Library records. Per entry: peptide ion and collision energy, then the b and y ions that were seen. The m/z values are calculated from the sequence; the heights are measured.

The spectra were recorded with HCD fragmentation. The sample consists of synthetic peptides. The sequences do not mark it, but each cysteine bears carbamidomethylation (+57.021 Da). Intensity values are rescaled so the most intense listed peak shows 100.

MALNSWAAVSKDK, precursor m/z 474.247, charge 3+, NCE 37
(147.113,17) "y1"
(203.085,48) "b2"
(262.140,50) "y2"
(288.671,4) "y5^2"
(316.169,11) "b3"
(324.190,3) "y6^2"
(359.708,2) "y7^2"
(390.235,32) "y3"
(452.748,2) "y8^2"
(477.267,100) "y4"
(496.264,3) "y9^2"
(517.244,6) "b5"
(553.285,4) "y10^2"
(576.335,48) "y5"
(609.828,2) "y11^2"
(645.346,2) "y12^2"
(647.372,74) "y6"
(718.409,83) "y7"
(904.489,18) "y8"
(991.521,18) "y9"
(1105.564,9) "y10"

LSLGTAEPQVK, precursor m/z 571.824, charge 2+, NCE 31
(147.113,22) "y1"
(201.123,43) "b2"
(246.181,10) "y2"
(371.229,2) "b4"
(374.240,2) "y3"
(471.293,64) "y4"
(515.282,4) "y10^2"
(600.335,11) "y5"
(671.372,28) "y6"
(672.356,13) "b7"
(772.420,23) "y7"
(829.441,100) "y8"
(897.468,5) "b9"
(942.525,23) "y9"
(1029.557,19) "y10"

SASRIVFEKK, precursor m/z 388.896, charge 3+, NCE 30
(147.113,30) "y1"
(159.076,25) "b2"
(201.608,6) "b4^2"
(258.150,4) "b5^2"
(275.208,32) "y2"
(276.163,7) "y4^2"
(402.210,22) "b4"
(404.250,9) "y3"
(503.806,100) "y8^2"
(515.294,26) "b5"
(539.324,60) "y9^2"
(551.319,31) "y4"
(614.362,9) "b6"
(650.387,4) "y5"

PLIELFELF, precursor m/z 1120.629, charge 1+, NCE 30
(166.086,2) "y1"
(211.144,61) "b2"
(279.170,3) "y2"
(324.228,38) "b3"
(453.271,100) "b4"
(566.355,39) "b5"
(713.423,18) "b6"
(842.466,23) "b7"
(955.550,4) "b8"

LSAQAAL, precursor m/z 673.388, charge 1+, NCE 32
(132.102,19) "y1"
(201.123,93) "b2"
(203.139,29) "y2"
(272.160,50) "b3"
(274.176,16) "y3"
(400.219,84) "b4"
(402.235,25) "y4"
(471.256,100) "b5"
(542.293,51) "b6"

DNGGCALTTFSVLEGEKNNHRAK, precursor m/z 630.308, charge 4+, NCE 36
(147.113,100) "y1"
(218.150,7) "y2"
(230.077,36) "b2"
(287.099,6) "b3"
(344.120,9) "b4"
(370.202,3) "y6^2"
(374.251,9) "y3"
(432.565,5) "y11^3"
(434.249,12) "y7^2"
(494.599,3) "y13^3"
(498.770,2) "y8^2"
(504.151,3) "b5"
(511.310,8) "y4"
(527.281,39) "y9^2"
(575.188,6) "b6"
(577.304,46) "y15^3"
(591.802,29) "y10^2"
(625.353,11) "y5"
(648.344,71) "y11^2"
(697.879,31) "y12^2"
(739.396,11) "y6"
(741.395,61) "y13^2"
(814.929,38) "y14^2"
(865.453,32) "y15^2"
(867.491,8) "y7"
(915.977,32) "y16^2"
(972.518,11) "y17^2"
(1008.037,8) "y18^2"
(1053.555,16) "y9"
(1182.597,8) "y10"

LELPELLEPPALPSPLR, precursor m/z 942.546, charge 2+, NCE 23
(175.119,1) "y1"
(243.134,5) "b2"
(356.218,4) "b3"
(385.256,1) "y3"
(453.271,3) "b4"
(569.341,15) "y5"
(582.313,12) "b5"
(682.425,4) "y6"
(695.397,16) "b6"
(764.940,53) "y14^2"
(808.482,18) "b7"
(821.482,17) "y15^2"
(850.515,4) "y8"
(937.524,56) "b8"
(947.567,100) "y9"
(1076.610,28) "y10"
(1189.694,14) "y11"
(1202.667,1) "b11"
(1302.778,3) "y12"
(1315.751,6) "b12"
(1528.873,7) "y14"

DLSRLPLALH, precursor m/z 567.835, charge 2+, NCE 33
(156.077,100) "y1"
(229.118,2) "b2"
(269.161,12) "y2"
(340.198,4) "y3"
(341.698,3) "b6^2"
(433.758,3) "b8^2"
(472.251,3) "b4"
(510.322,4) "y9^2"
(550.335,2) "y5"
(585.336,3) "b5"
(795.472,5) "b7"
(866.509,20) "b8"
(906.552,1) "y8"
(979.594,26) "b9"

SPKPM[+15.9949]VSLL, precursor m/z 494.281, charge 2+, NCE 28
(132.102,74) "y1"
(185.092,12) "b2"
(245.186,50) "y2"
(279.141,11) "b5^2"
(313.187,9) "b3"
(328.675,16) "b6^2"
(332.218,7) "y3"
(372.191,85) "b7^2"
(428.733,18) "b8^2"
(450.765,5) "y8^2"
(557.275,19) "b5"
(656.344,53) "b6"
(675.375,5) "y6"
(743.376,100) "b7"
(803.470,8) "y7"
(856.460,76) "b8"